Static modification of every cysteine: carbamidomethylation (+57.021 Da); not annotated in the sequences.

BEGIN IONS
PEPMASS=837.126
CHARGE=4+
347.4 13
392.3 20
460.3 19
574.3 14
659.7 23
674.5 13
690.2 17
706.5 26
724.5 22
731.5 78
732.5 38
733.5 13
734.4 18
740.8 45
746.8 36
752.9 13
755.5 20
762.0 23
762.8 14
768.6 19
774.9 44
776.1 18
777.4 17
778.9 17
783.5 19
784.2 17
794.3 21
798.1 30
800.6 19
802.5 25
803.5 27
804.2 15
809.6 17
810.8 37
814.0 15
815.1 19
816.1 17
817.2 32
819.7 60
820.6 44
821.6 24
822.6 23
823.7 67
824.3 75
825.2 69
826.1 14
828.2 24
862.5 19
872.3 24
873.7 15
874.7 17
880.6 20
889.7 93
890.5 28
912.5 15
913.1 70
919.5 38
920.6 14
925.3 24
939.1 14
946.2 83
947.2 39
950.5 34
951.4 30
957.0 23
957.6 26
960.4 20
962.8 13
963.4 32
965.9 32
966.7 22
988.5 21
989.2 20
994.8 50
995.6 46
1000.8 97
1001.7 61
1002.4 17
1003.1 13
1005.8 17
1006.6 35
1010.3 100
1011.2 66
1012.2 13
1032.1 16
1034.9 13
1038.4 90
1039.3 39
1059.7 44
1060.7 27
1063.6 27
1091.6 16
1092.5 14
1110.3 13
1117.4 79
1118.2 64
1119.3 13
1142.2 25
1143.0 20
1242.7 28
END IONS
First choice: ESESCDCLQGFQMTHSLGGGTGSGMGTLLISK
Confidence in the match: 0.90
PTMs: only the fixed ones; Elemental formula: C136H221N39O51S4; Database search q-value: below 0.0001; Precursor neutral mass: 3344.475 Da; Order not shown by the fragments: E1-Q9, G10-H15, S16-G20, T27-L28, I30-K32
Fragment matches: {"y(7)": 731.5, "y(9)": 919.5, "y(7) M+1": 732.5, "y(23)^3": 746.8, "y(10)": 1006.6, "b(24)^2": 1242.7, "y(11)": 1063.6, "b(21)^2": 1142.2, "y(4)": 460.3, "y(8)": 862.5, "y(17)^2": 768.6, "b(6)-18": 690.2, "b(20)^2": 1091.6, "y(9) M+1": 920.6, "y(3)": 347.4, "y(6)": 674.5}

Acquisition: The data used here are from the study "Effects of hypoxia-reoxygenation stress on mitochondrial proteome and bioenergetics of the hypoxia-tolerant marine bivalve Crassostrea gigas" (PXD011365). The sample material stems from Magallana gigas. Sample details: material: gill mitochondria; extract: phosphoprotein-enriched mitochondrial proteins. Enzyme used for proteolysis: trypsin. MS2 resolution: low (0.5 m/z tolerance).